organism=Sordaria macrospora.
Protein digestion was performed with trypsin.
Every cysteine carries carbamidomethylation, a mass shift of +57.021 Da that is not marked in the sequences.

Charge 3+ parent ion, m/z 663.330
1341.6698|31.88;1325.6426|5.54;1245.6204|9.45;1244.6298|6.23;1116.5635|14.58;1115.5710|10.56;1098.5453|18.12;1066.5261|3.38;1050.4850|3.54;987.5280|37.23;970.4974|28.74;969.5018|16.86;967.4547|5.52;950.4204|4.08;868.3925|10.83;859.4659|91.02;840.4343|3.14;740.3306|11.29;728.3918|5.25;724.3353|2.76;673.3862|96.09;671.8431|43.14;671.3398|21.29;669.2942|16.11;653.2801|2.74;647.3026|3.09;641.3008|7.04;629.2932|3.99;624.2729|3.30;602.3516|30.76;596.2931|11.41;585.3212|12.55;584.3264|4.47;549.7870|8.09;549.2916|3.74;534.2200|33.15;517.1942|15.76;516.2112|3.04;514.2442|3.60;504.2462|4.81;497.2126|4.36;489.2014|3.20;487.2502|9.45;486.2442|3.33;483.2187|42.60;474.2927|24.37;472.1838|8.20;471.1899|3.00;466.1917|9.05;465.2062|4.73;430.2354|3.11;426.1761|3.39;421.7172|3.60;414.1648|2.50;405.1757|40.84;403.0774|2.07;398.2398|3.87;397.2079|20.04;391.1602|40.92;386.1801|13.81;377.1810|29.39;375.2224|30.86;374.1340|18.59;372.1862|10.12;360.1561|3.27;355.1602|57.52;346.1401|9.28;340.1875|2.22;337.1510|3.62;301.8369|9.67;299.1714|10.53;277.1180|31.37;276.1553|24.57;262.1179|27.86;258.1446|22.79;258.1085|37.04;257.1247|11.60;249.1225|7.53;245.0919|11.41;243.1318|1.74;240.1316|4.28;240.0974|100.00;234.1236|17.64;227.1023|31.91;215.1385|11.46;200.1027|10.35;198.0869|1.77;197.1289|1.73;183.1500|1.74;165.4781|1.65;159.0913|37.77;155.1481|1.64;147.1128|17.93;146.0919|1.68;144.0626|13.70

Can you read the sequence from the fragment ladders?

Neutral precursor mass: 1986.968 Da, from m/z 663.330 at charge 3+.

y ladder from the C-terminus, baseline water + proton = 19.018:
y1 147.1128: +128.0950 = K
y2 276.1553: +129.0425 = E
y3 375.2224: +99.0671 = V
y4 474.2927: +99.0703 = V
y5 602.3516: +128.0589 = Q
y6 673.3862: +71.0346 = A
y7 859.4659: +186.0797 = W
y8 987.5280: +128.0621 = Q
y9 1115.5710: +128.0430 = Q
y10 1244.6298: +129.0588 = E
y11 1341.6698: +97.0400 = P
Final y -> MH+: 646.31 = unidentified residues

The b series is read from the N-terminus and starts from a proton (1.007):
b2 258.1085: +257.1012 = possibly A + W, or C(+57.02) + P, or E + Q (order not shown)
b3 405.1757: +147.0672 = F
b4 534.2200: +129.0443 = E
b5 647.3026: +113.0826 = L/I

These steps get as far as <gap 257.1012>FELPEQQWAQVVEK, leaving the gaps open. Any L could be I.

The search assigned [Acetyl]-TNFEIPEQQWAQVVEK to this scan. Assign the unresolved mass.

257.1012 = [Acetyl]-TN (calculated 257.101)
Whole peptide: calculated 1986.969 Da, measured 1986.968.

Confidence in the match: secure
Peak identities:
- y1, 147.1128
- immonium W, 159.0913
- internal AQ, 200.1027
- internal EI-28, 215.1385
- internal PE, 227.1023
- internal NF-28, 234.1236
- b2-18, 240.0974
- internal EI, 243.1318
- internal FE-28, 249.1225
- internal QQ, 257.1247
- b2, 258.1085
- y2-18, 258.1446
- internal NF, 262.1179
- y2, 276.1553
- internal FE, 277.1180
- internal AQV, 299.1714
- internal PEQ-18, 337.1510
- internal EIP, 340.1875
- internal PEQ, 355.1602
- y3, 375.2224
- a3, 377.1810
- internal QWA, 386.1801
- internal NFE, 391.1602
- internal AQVV, 398.2398
- b3, 405.1757
- y7-17^2, 421.7172
- y7^2, 430.2354
- y4, 474.2927
- internal PEQQ, 483.2187
- internal NFEI, 504.2462
- internal QQWA, 514.2442
- b4-18, 516.2112
- b4-17, 517.1942
- b4, 534.2200
- y9-18^2, 549.2916
- y9-17^2, 549.7870
- y5-17, 585.3212
- y5, 602.3516
- b5-18, 629.2932
- b5, 647.3026
- internal PEQQW, 669.2942
- y11^2, 671.3398
- y6, 673.3862
- internal PEQQWA, 740.3306
- y7, 859.4659
- y8-18, 969.5018
- y8-17, 970.4974
- y8, 987.5280
- y9-17, 1098.5453
- y9, 1115.5710
- y10, 1244.6298
- y11, 1341.6698